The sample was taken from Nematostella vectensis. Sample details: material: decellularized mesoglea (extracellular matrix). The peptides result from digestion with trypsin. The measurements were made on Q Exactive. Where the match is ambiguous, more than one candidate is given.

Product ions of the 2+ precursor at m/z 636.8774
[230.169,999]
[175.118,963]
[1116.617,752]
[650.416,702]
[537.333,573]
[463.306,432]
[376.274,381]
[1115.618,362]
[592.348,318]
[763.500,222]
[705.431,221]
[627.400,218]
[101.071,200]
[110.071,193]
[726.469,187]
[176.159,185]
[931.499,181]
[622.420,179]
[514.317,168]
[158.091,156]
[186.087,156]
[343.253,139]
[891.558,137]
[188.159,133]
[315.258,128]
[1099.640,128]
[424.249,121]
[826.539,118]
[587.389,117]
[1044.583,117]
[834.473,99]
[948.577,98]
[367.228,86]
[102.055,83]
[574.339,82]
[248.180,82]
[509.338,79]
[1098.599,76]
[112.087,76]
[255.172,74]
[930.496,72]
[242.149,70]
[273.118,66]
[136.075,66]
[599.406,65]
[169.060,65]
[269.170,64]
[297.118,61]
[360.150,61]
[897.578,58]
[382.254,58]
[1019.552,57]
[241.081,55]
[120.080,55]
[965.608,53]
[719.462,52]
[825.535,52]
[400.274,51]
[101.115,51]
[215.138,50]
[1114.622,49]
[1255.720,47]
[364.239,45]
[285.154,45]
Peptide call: (+229.16)-LGNIVVASDR
Posterior probability: 99%
Mods: a TMT 6/10/11-plex tag on the N-terminus
Share of listed intensity explained: 31%
Backbone bonds with an ion: 7 of 9
Source protein: C-1-tetrahydrofolate synthase, cytoplasmic (NEMVEDRAFT_v1g158170, A7RG51)
Neutral mass: 1271.740 Da
Order not shown by the fragments: A7-D9
Peaks accounted for: imm. R-NH3 at 112.09, y1-NH3 at 158.09, y1 at 175.12, whole tag at 230.17, y2-NH3 at 273.12, internal GNI at 285.15, a1 at 315.26, b1 at 343.25, y3-NH3 at 360.15, b2 at 400.27, b3 at 514.32, a4 at 599.41, b4 at 627.40, b5 at 726.47, b6 at 825.54, y9 at 930.50